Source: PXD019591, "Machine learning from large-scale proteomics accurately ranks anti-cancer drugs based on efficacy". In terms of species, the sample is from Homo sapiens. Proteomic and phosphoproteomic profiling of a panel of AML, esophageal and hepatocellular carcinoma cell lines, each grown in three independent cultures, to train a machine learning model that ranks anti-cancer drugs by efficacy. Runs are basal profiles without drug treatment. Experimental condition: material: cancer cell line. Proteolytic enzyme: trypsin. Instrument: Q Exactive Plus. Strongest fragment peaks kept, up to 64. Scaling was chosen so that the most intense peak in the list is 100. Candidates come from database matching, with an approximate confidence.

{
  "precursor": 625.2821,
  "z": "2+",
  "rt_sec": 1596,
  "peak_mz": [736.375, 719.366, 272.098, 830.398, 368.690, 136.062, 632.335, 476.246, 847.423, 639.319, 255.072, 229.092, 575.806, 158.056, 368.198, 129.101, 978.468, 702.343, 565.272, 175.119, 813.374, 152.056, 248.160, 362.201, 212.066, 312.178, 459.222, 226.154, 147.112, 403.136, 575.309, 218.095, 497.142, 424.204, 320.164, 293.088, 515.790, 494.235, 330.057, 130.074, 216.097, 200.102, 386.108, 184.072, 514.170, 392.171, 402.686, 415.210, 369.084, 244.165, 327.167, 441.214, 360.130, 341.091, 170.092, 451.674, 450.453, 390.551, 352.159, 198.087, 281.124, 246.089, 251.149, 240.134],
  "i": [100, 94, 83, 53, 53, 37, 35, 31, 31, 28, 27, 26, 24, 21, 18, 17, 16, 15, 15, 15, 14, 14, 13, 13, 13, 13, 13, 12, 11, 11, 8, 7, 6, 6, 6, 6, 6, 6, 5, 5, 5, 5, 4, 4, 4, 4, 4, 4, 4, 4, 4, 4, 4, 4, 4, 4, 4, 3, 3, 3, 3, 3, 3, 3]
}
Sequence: [Carbamyl]-NNMQSGVNNTK
Confidence: 75%
Assigned peaks: 129.101 [y1-H2O], 147.112 [y1], 158.056 [b1], 198.087 [internal QS-H2O], 216.097 [internal QS], 218.095 [internal NM-CO], 229.092 [internal NN], 246.089 [internal NM], 248.160 [y2], 255.072 [b2-NH3], 272.098 [b2], 362.201 [y3], 386.108 [b3-NH3], 403.136 [b3], 415.210 [y8-H2O++], 459.222 [y4-NH3], 476.246 [y4], 514.170 [b4-NH3], 575.309 [y5], 632.335 [y6], 702.343 [y7-NH3], 719.366 [y7], 830.398 [y8-NH3], 847.423 [y8], 978.468 [y9]